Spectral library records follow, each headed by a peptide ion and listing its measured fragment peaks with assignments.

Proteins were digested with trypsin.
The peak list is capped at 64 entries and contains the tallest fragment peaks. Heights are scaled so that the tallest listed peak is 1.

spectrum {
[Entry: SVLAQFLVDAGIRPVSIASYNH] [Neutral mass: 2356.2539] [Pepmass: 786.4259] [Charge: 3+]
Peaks
Mz = 101.0703 | rel_int = 0.22 | label = immonium Q
Mz = 110.0710 | rel_int = 0.56 | label = immonium H
Mz = 120.0804 | rel_int = 0.26 | label = immonium F
Mz = 129.0946 | rel_int = 0.30
Mz = 136.0753 | rel_int = 0.50 | label = immonium Y
Mz = 147.0982 | rel_int = 0.20
Mz = 156.0778 | rel_int = 0.80 | label = y_1
Mz = 159.1096 | rel_int = 0.82
Mz = 173.1304 | rel_int = 0.16
Mz = 175.0944 | rel_int = 0.16
Mz = 183.1462 | rel_int = 0.14
Mz = 185.1300 | rel_int = 0.25 | label = LA internal
Mz = 187.1090 | rel_int = 1.00 | label = b_2
Mz = 200.1038 | rel_int = 0.18 | label = AQ internal
Mz = 215.1275 | rel_int = 0.14
Mz = 249.1373 | rel_int = 0.14
Mz = 272.0876 | rel_int = 0.21
Mz = 284.1525 | rel_int = 0.15
Mz = 287.1731 | rel_int = 0.13
Mz = 290.0980 | rel_int = 0.35
Mz = 297.1562 | rel_int = 0.12
Mz = 300.1892 | rel_int = 0.45 | label = b_3
Mz = 315.1637 | rel_int = 0.12
Mz = 371.2223 | rel_int = 0.13 | label = b_4
Mz = 389.1789 | rel_int = 0.15
Mz = 424.2188 | rel_int = 0.19
Mz = 495.2591 | rel_int = 0.17
Mz = 595.3841 | rel_int = 0.15
Mz = 630.3289 | rel_int = 0.15
Mz = 642.3249 | rel_int = 0.32
Mz = 657.3414 | rel_int = 0.22 | label = y_12++
Mz = 667.3008 | rel_int = 0.17
Mz = 673.4159 | rel_int = 0.20
Mz = 692.8678 | rel_int = 0.21 | label = y_13++
Mz = 693.3604 | rel_int = 0.25
Mz = 695.2964 | rel_int = 0.17
Mz = 713.3254 | rel_int = 0.14
Mz = 808.3347 | rel_int = 0.32
Mz = 925.5142 | rel_int = 0.70
Mz = 987.4916 | rel_int = 0.15 | label = y_9
Mz = 1018.5242 | rel_int = 0.23
Mz = 1048.5389 | rel_int = 0.32
Mz = 1089.5548 | rel_int = 0.20
Mz = 1095.6190 | rel_int = 0.70
Mz = 1157.6040 | rel_int = 0.18
Mz = 1190.6093 | rel_int = 0.41
Mz = 1258.6810 | rel_int = 0.57
Mz = 1303.6799 | rel_int = 0.19
Mz = 1344.7020 | rel_int = 0.13
Mz = 1481.6793 | rel_int = 0.17
Mz = 1499.7550 | rel_int = 0.40 | label = y_14
Mz = 1509.8621 | rel_int = 0.63
Mz = 1518.7908 | rel_int = 0.20
Mz = 1553.7665 | rel_int = 0.14
Mz = 1556.8529 | rel_int = 0.14
Mz = 1598.8276 | rel_int = 0.54 | label = y_15
Mz = 1693.8914 | rel_int = 0.15 | label = y_16-H2O
Mz = 1711.9161 | rel_int = 0.67 | label = y_16
Mz = 1841.9556 | rel_int = 0.18 | label = y_17-NH3
Mz = 1858.9792 | rel_int = 0.96 | label = y_17
Mz = 1970.0077 | rel_int = 0.44 | label = y_18-NH3
Mz = 1987.0317 | rel_int = 0.36 | label = y_18
Mz = 2058.0786 | rel_int = 0.46 | label = y_19
Mz = 2171.1729 | rel_int = 0.26 | label = y_20
}
Reliability: near certain

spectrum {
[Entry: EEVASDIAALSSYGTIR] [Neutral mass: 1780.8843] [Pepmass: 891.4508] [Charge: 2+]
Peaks
Mz = 110.0715 | rel_int = 0.18
Mz = 120.0804 | rel_int = 0.06
Mz = 129.1008 | rel_int = 0.23
Mz = 130.0685 | rel_int = 0.09
Mz = 136.0652 | rel_int = 0.16
Mz = 147.1067 | rel_int = 0.10
Mz = 159.0919 | rel_int = 0.13
Mz = 167.0814 | rel_int = 0.10
Mz = 171.1062 | rel_int = 0.05
Mz = 175.1186 | rel_int = 0.07 | label = y_1
Mz = 185.1120 | rel_int = 0.14
Mz = 213.1245 | rel_int = 0.06
Mz = 218.1498 | rel_int = 0.13
Mz = 231.0973 | rel_int = 0.09 | label = a_2
Mz = 241.0842 | rel_int = 0.08 | label = b_2-H2O
Mz = 259.0930 | rel_int = 0.35 | label = b_2
Mz = 312.1557 | rel_int = 0.07
Mz = 333.1763 | rel_int = 0.07
Mz = 340.1506 | rel_int = 0.22 | label = b_3-H2O
Mz = 358.1619 | rel_int = 0.13 | label = b_3
Mz = 373.1696 | rel_int = 0.05 | label = VASD internal
Mz = 411.1876 | rel_int = 0.12 | label = b_4-H2O
Mz = 429.1996 | rel_int = 0.07 | label = b_4
Mz = 446.2731 | rel_int = 0.06 | label = y_4
Mz = 496.2411 | rel_int = 0.09
Mz = 609.3406 | rel_int = 0.06 | label = y_5
Mz = 613.2429 | rel_int = 0.08 | label = b_6-H2O
Mz = 631.2584 | rel_int = 0.09 | label = b_6
Mz = 676.3011 | rel_int = 0.08
Mz = 682.3190 | rel_int = 0.14
Mz = 689.3308 | rel_int = 0.07
Mz = 696.3675 | rel_int = 0.20 | label = y_6
Mz = 699.3146 | rel_int = 0.06
Mz = 704.2991 | rel_int = 0.31
Mz = 707.3409 | rel_int = 0.13
Mz = 717.3230 | rel_int = 0.12
Mz = 721.3169 | rel_int = 0.10
Mz = 725.3496 | rel_int = 0.10
Mz = 735.3373 | rel_int = 0.22
Mz = 753.3490 | rel_int = 0.24
Mz = 763.3293 | rel_int = 0.16
Mz = 771.3602 | rel_int = 0.08
Mz = 781.3446 | rel_int = 0.27
Mz = 783.3990 | rel_int = 0.55 | label = y_7
Mz = 787.3856 | rel_int = 0.06 | label = a_8
Mz = 799.3588 | rel_int = 0.15
Mz = 809.3375 | rel_int = 0.16
Mz = 815.3823 | rel_int = 0.05 | label = b_8
Mz = 827.3514 | rel_int = 0.15
Mz = 845.3859 | rel_int = 0.09
Mz = 852.4286 | rel_int = 0.11
Mz = 873.4431 | rel_int = 0.10
Mz = 896.4855 | rel_int = 0.42 | label = y_8
Mz = 967.5195 | rel_int = 0.66 | label = y_9
Mz = 1038.5574 | rel_int = 1.00 | label = y_10
Mz = 1063.5173 | rel_int = 0.26
Mz = 1151.6458 | rel_int = 0.30 | label = y_11
Mz = 1221.5991 | rel_int = 0.07
Mz = 1266.6705 | rel_int = 0.27 | label = y_12
Mz = 1334.6903 | rel_int = 0.06
Mz = 1353.7020 | rel_int = 0.49 | label = y_13
Mz = 1424.7384 | rel_int = 0.33 | label = y_14
Mz = 1593.7303 | rel_int = 0.08
Mz = 1607.6857 | rel_int = 0.05
}
Reliability: near certain

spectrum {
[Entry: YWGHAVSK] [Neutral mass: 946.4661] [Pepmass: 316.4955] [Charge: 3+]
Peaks
Mz = 107.0489 | rel_int = 0.04
Mz = 110.0710 | rel_int = 0.07 | label = immonium H
Mz = 119.0489 | rel_int = 0.07
Mz = 132.0803 | rel_int = 0.07
Mz = 136.0754 | rel_int = 1.00 | label = immonium Y
Mz = 147.1127 | rel_int = 0.09 | label = y_1
Mz = 159.0913 | rel_int = 0.22 | label = immonium W
Mz = 167.0927 | rel_int = 0.04 | label = GH-CO internal
Mz = 170.0609 | rel_int = 0.06
Mz = 178.0607 | rel_int = 0.02
Mz = 191.0812 | rel_int = 0.08
Mz = 195.0873 | rel_int = 0.06 | label = GH internal
Mz = 199.0990 | rel_int = 0.02
Mz = 209.1030 | rel_int = 0.02 | label = HA internal
Mz = 216.1335 | rel_int = 0.03 | label = y_2-H2O
Mz = 227.0811 | rel_int = 0.01
Mz = 234.1449 | rel_int = 0.11 | label = y_2
Mz = 259.1438 | rel_int = 0.13
Mz = 260.1062 | rel_int = 0.03
Mz = 266.1244 | rel_int = 0.07 | label = GHA internal
Mz = 282.1495 | rel_int = 0.03
Mz = 322.1555 | rel_int = 0.03 | label = a_2
Mz = 333.2117 | rel_int = 0.04 | label = y_3
Mz = 365.1884 | rel_int = 0.04
Mz = 381.1668 | rel_int = 0.03 | label = WGH internal
Mz = 404.2493 | rel_int = 0.08 | label = y_4
Mz = 407.1833 | rel_int = 0.02
Mz = 435.1771 | rel_int = 0.06
Mz = 452.2149 | rel_int = 0.04
Mz = 534.2464 | rel_int = 0.04
Mz = 541.3082 | rel_int = 0.03 | label = y_5
Mz = 541.3115 | rel_int = 0.09
Mz = 598.3315 | rel_int = 0.24 | label = y_6
Mz = 603.2708 | rel_int = 0.03
Mz = 636.3118 | rel_int = 0.02
Mz = 767.3842 | rel_int = 0.22 | label = y_7-NH3
Mz = 784.4121 | rel_int = 0.05 | label = y_7
}
Reliability: near certain

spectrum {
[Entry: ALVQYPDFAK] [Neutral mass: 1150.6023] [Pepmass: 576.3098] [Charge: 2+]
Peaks
Mz = 101.0705 | rel_int = 0.07 | label = immonium Q
Mz = 117.1019 | rel_int = 0.14
Mz = 120.0805 | rel_int = 0.06 | label = immonium F
Mz = 129.1015 | rel_int = 0.23 | label = y_1-H2O
Mz = 136.0757 | rel_int = 0.06 | label = immonium Y
Mz = 147.1071 | rel_int = 0.15
Mz = 157.1332 | rel_int = 0.90 | label = a_2
Mz = 169.0975 | rel_int = 0.05
Mz = 174.1597 | rel_int = 0.07
Mz = 183.1393 | rel_int = 0.03
Mz = 185.1318 | rel_int = 0.91
Mz = 200.1376 | rel_int = 0.03 | label = y_2-H2O
Mz = 211.1197 | rel_int = 0.10
Mz = 213.1005 | rel_int = 0.15
Mz = 218.1479 | rel_int = 0.09 | label = y_2
Mz = 228.1350 | rel_int = 0.34 | label = VQ internal
Mz = 239.1629 | rel_int = 0.07
Mz = 247.1066 | rel_int = 0.05
Mz = 264.1358 | rel_int = 0.05 | label = QY-CO internal
Mz = 281.1970 | rel_int = 0.04
Mz = 284.1949 | rel_int = 0.12 | label = b_3
Mz = 292.1288 | rel_int = 0.03 | label = QY internal
Mz = 332.1599 | rel_int = 0.04
Mz = 341.2047 | rel_int = 0.04
Mz = 355.0701 | rel_int = 0.09
Mz = 360.1576 | rel_int = 0.15 | label = PDF internal
Mz = 365.2189 | rel_int = 0.23 | label = y_3
Mz = 376.1543 | rel_int = 0.04
Mz = 387.1795 | rel_int = 0.08
Mz = 391.1988 | rel_int = 0.04 | label = VQY internal
Mz = 403.2000 | rel_int = 0.03
Mz = 405.1921 | rel_int = 0.06
Mz = 415.1575 | rel_int = 0.06
Mz = 431.1918 | rel_int = 0.16 | label = PDFA internal
Mz = 433.1842 | rel_int = 0.08
Mz = 467.2410 | rel_int = 0.04
Mz = 480.2454 | rel_int = 0.11 | label = y_4
Mz = 485.2480 | rel_int = 0.07
Mz = 487.1823 | rel_int = 0.06
Mz = 495.2293 | rel_int = 0.07
Mz = 513.2476 | rel_int = 0.10
Mz = 523.2245 | rel_int = 0.05
Mz = 531.2607 | rel_int = 0.07
Mz = 559.2799 | rel_int = 0.08
Mz = 566.2634 | rel_int = 0.04
Mz = 594.2531 | rel_int = 0.07
Mz = 652.2888 | rel_int = 0.05
Mz = 722.3428 | rel_int = 0.09 | label = y_6-H2O
Mz = 740.3608 | rel_int = 1.00 | label = y_6
Mz = 765.3765 | rel_int = 0.03
Mz = 850.4128 | rel_int = 0.12 | label = y_7-H2O
Mz = 851.3949 | rel_int = 0.63 | label = y_7-NH3
Mz = 868.4209 | rel_int = 0.36 | label = y_7
Mz = 912.4539 | rel_int = 0.03
Mz = 930.4962 | rel_int = 0.02
Mz = 932.4538 | rel_int = 0.05
Mz = 967.4877 | rel_int = 0.45 | label = y_8
Mz = 976.5255 | rel_int = 0.04
Mz = 983.4890 | rel_int = 0.04
Mz = 994.5236 | rel_int = 0.05
Mz = 1003.5428 | rel_int = 0.03
Mz = 1005.5266 | rel_int = 0.03
Mz = 1022.5227 | rel_int = 0.04
Mz = 1097.5272 | rel_int = 0.04
}
Reliability: near certain